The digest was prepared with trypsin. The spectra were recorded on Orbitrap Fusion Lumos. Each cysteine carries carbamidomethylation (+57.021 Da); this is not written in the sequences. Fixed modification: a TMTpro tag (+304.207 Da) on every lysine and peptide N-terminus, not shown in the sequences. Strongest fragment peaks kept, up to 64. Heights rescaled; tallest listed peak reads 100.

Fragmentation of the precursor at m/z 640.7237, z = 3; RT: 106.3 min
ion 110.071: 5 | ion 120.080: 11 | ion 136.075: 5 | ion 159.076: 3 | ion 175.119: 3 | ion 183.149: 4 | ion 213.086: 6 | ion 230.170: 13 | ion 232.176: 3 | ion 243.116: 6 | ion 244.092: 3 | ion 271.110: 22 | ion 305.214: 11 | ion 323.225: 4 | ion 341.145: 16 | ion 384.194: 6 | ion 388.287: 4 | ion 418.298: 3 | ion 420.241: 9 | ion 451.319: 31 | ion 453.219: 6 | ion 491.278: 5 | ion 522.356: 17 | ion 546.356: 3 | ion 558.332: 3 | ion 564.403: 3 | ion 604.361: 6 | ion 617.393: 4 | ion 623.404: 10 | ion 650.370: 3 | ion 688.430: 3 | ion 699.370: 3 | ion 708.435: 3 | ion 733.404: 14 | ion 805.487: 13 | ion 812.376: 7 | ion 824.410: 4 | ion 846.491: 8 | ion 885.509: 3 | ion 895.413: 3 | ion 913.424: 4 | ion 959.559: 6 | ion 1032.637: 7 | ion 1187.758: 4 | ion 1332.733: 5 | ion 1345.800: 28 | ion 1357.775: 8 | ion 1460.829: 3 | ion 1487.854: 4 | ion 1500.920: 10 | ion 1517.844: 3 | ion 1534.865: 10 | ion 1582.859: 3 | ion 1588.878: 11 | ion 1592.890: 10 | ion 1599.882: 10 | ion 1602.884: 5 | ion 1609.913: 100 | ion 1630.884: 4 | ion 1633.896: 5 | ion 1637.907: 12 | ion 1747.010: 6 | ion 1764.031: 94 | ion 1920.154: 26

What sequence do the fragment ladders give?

Given a precursor m/z of 640.7237 and a charge of 3+, the neutral mass equals 1919.149 Da.

The y ions, taken from the C-terminus, build up from water plus a proton (19.018):
y1 451.319: +432.301 = K(+304.21)
y2 522.356: +71.037 = A
y3 708.435: +186.079 = W
y4 805.487: +97.052 = P
y? 1187.758: +382.271 = an unread stretch
y? 1500.920: +313.162 = an unread stretch
MH+ exceeds the last y ion by 419.24, corresponding to D with the terminal +304.21

Stepping through the b ions from the N-terminus, beginning from a proton (1.007):
b1 420.241: +419.234 = D with the terminal +304.21
b2 491.278: +71.037 = A
b3 604.361: +113.083 = L/I
b4 733.404: +129.043 = E
b5 846.491: +113.087 = L/I

b 846.491 plus y 805.487 differs from the neutral mass plus two protons by 269.19 = a gap (could be L/I + R, in either order)

Combined: DALEL[269.19]PWAK. These steps give only the mass of each gap. L stands for leucine or isoleucine, which have the same mass.

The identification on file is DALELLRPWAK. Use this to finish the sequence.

269.19 = LR (calculated 269.185)
Peptide mass: 1919.149 Da (calculated).

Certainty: almost certain, 99%
Fragment ions:
  451.319 y1+
  1920.154 p+
  522.356 y2+
  733.404 b4+
  805.487 y4+
  305.214 tag ion
  1500.920 y10+
  420.241 b1+
  846.491 b5+
  604.361 b3+
  491.278 b2+
  1187.758 y7+
  708.435 y3+